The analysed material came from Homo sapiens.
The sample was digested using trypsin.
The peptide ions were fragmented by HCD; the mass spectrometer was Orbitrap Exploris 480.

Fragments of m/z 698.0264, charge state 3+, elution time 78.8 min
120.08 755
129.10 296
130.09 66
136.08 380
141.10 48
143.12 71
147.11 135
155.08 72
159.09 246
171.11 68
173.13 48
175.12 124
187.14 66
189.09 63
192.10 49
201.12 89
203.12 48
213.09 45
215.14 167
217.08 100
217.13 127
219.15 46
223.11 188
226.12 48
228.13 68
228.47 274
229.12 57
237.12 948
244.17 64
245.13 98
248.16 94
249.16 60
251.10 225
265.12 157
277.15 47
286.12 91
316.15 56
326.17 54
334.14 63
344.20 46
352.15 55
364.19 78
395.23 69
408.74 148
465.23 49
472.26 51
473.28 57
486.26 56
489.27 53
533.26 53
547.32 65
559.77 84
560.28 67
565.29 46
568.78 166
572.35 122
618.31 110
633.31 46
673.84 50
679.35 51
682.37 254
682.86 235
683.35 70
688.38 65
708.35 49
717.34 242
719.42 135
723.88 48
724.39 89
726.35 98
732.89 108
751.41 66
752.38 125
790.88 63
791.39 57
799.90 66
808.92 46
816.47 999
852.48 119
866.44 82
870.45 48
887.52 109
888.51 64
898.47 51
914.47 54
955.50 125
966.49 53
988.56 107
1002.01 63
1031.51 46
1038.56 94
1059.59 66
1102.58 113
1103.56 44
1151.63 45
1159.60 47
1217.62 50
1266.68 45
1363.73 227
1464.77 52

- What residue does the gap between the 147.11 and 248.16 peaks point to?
  Difference 101.05, in line with threonine (T) (residue mass 101.05).

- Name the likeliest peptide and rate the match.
  TYSYLTPDLWKETVFTK - 0.99

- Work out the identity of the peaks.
  - 120.08: imm F
- 129.10: y1-H2O
- 130.09: y1-NH3
- 136.08: imm Y
- 147.11: y1
- 159.09: imm W
- 237.12: a2
- 248.16: y2
- 265.12: b2
- 326.17: internal PDL
- 334.14: b3-H2O
- 352.15: b3
- 395.23: y3
- 465.23: internal SYLT
- 682.37: y11^2
- 723.88: y12-H2O^2
- 724.39: y6
- 732.89: y12^2
- 790.88: b13-H2O^2
- 799.90: b13^2
- 852.48: y7
- 914.47: y15^2
- 1038.56: y8
- 1151.63: y9
- 1266.68: y10
- 1363.73: y11
- 1464.77: y12
Further peaks fit a co-eluting peptide: EIGHKNPSAMAVESFMATAPFVQIGR (4+, m/z 697.85): y1 175.12, y5 572.35, b6 679.35, y6 719.42, y7 816.47, y9 988.56, y10 1059.59